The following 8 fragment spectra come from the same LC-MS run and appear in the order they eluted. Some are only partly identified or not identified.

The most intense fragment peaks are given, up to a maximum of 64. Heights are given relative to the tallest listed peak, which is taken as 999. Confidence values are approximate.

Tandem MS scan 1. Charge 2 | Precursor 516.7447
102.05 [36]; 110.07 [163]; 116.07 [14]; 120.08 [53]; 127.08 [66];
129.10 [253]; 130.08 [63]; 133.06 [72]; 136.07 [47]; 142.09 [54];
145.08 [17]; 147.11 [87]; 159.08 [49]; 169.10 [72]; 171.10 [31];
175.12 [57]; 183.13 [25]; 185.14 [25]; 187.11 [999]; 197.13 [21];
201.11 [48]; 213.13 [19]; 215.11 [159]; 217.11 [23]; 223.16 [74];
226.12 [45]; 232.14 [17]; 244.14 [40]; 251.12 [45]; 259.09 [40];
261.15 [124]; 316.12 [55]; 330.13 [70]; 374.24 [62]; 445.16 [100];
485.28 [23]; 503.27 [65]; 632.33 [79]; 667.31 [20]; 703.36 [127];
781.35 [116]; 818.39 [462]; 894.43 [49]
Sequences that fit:
#1 DVDAEELNK	75%
Assignments:
a2: 187.11
y7: 818.39
b2: 215.11
y6: 703.36
y2: 261.15
DAEE internal: 445.16
y5: 632.33
b3: 330.13
y3: 374.24
EE internal: 259.09
y4-18: 485.28

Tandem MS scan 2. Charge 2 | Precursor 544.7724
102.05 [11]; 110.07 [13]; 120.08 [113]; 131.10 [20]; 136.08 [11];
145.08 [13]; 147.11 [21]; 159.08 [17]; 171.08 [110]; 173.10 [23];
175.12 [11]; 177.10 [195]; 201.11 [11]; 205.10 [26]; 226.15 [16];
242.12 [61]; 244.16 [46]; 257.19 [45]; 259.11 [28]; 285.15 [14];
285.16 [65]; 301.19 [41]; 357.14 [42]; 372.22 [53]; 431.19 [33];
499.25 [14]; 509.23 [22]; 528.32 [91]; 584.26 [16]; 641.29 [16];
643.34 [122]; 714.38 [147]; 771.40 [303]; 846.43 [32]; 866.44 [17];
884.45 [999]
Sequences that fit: no reliable match

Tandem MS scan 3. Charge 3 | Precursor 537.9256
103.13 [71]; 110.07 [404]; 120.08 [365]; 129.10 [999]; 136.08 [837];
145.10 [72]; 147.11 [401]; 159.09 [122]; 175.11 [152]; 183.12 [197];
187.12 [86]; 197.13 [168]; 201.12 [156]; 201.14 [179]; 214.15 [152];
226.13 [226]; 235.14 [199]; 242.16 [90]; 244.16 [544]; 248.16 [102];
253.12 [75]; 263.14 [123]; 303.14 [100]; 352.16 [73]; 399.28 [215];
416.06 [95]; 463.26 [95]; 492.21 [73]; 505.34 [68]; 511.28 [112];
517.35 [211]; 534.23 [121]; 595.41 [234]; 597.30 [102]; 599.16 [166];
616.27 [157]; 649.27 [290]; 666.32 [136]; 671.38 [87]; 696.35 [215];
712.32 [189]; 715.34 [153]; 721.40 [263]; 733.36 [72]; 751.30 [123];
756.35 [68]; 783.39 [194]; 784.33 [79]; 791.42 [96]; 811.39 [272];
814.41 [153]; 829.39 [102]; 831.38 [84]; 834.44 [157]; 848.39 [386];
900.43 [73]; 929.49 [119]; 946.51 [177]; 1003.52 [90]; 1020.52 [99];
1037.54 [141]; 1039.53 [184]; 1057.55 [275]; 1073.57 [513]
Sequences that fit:
#1 VDHLSNYSSDFVTK	75%
Assignments:
Y immonium: 136.08
H immonium: 110.07
y1: 147.11
F immonium: 120.08
y6: 696.35
y7: 783.39
b6: 666.32
b7: 829.39
y2: 248.16
b3: 352.16

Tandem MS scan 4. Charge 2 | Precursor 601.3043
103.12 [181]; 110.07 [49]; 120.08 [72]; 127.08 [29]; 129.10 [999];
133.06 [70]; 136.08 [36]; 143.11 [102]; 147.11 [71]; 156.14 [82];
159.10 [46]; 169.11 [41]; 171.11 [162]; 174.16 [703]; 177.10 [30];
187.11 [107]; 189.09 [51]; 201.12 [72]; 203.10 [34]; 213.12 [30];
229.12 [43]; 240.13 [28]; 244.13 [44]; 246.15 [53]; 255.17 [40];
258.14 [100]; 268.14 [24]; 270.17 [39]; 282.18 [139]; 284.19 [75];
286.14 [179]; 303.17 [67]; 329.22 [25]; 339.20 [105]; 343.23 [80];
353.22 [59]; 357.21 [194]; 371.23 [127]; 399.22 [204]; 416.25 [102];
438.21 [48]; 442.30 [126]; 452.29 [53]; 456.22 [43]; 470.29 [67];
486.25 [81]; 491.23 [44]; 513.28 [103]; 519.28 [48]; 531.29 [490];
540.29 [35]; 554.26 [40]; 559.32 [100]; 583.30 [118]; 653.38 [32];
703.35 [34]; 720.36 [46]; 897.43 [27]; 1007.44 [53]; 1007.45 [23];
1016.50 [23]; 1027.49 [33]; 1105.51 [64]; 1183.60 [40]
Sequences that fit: unidentified

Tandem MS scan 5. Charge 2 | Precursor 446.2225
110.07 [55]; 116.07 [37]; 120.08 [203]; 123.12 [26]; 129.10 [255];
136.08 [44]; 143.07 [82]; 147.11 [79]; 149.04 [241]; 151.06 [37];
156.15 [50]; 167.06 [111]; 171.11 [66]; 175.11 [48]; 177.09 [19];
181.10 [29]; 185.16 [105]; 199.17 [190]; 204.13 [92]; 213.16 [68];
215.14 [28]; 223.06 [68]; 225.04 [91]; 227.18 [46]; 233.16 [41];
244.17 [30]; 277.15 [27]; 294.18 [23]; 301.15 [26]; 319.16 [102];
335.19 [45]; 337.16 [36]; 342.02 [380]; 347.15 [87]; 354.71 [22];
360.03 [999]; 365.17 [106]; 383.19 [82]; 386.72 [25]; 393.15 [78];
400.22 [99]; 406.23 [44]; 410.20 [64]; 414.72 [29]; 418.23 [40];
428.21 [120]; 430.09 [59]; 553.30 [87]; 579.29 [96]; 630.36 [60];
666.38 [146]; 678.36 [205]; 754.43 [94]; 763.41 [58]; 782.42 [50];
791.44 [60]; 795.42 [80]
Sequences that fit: unassigned

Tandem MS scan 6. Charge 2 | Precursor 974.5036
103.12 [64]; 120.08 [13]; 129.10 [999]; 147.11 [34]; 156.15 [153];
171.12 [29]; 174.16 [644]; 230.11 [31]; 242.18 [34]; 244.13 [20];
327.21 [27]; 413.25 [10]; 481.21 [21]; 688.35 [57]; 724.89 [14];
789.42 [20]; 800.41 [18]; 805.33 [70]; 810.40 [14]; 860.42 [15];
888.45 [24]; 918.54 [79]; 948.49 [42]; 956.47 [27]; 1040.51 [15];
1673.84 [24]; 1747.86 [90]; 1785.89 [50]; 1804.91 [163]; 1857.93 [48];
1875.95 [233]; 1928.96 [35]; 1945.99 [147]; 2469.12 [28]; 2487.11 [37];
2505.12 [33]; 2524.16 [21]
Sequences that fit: no peptide assigned

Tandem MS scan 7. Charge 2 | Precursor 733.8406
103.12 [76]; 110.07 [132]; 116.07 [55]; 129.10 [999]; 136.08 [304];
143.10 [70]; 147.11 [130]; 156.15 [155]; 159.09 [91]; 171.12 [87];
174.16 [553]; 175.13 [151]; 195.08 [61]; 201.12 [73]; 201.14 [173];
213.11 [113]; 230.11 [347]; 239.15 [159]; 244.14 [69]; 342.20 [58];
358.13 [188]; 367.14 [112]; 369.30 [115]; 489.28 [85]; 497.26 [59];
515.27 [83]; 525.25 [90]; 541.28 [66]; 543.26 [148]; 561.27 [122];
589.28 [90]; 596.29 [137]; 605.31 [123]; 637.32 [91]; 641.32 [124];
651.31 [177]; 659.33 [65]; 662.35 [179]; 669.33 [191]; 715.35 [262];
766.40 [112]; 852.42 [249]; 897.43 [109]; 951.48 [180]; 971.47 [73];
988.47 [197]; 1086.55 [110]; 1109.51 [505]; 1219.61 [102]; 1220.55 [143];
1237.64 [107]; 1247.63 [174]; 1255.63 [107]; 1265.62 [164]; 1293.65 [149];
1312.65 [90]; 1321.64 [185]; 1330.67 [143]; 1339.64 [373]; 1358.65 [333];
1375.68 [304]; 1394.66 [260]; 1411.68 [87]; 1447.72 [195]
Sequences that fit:
#1 TQQPDMGLGNMFK	90%
Precursor mass error: -1.9 ppm
Share of listed intensity explained: 14%
Assignments:
y10: 1109.51
b2: 230.11
y11-17: 1220.55
y5: 596.29
y1: 147.11
y7: 766.40
y8: 897.43

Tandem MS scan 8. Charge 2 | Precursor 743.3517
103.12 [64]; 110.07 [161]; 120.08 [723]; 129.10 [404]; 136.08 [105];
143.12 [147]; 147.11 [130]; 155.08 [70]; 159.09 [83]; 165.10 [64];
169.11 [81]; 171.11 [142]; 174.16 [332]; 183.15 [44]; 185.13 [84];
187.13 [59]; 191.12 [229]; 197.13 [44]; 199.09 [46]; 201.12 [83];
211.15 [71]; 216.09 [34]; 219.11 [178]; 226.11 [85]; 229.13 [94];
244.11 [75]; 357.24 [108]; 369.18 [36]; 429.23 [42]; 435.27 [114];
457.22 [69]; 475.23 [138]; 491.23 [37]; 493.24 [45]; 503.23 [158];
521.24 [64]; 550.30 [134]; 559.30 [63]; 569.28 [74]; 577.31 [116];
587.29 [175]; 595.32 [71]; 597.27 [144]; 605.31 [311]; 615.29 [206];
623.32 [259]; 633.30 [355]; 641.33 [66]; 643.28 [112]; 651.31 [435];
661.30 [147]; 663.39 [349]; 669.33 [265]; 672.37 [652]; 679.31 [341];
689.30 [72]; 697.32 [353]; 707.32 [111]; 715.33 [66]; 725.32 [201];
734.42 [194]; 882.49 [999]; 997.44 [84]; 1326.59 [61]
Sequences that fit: no reliable match

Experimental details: Digest: trypsin.